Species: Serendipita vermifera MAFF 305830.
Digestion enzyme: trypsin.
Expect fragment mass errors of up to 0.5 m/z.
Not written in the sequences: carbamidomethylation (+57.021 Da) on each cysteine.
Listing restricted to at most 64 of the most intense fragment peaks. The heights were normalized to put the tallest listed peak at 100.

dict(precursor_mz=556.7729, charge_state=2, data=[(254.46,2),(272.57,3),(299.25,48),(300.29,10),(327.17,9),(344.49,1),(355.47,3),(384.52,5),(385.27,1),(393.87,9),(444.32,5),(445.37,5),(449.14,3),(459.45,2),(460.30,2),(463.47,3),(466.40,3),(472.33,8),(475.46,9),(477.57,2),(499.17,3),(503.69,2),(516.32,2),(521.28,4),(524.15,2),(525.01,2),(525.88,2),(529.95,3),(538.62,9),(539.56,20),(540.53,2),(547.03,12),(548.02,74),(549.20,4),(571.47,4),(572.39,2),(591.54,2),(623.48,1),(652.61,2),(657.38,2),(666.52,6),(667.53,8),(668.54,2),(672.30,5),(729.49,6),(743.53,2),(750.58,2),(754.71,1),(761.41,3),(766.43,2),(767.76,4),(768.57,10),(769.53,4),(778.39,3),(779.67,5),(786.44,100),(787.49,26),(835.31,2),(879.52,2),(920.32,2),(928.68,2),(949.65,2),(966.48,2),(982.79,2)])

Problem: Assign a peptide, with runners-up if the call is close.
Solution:
1) YYGGTVHTSK (99%)

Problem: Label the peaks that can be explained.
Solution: a2 at 299.25, b2 at 327.17, y8 2+ at 393.87, y4 at 472.33, y9 2+ at 475.46, precursor-H2O 2+ at 548.02, y5 at 571.47, y5 13C at 572.39, y7 at 729.49, b7 at 778.39, y8 at 786.44, y8 13C at 787.49, y9 at 949.65, b9 at 966.48

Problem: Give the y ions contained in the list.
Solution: y4, y5, y7, y8 and y9.

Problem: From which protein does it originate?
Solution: Transmembrane protein (M408DRAFT_326939, A0A0C3B680), residues 168 to 177.

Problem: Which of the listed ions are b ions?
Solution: b2, b7 and b9.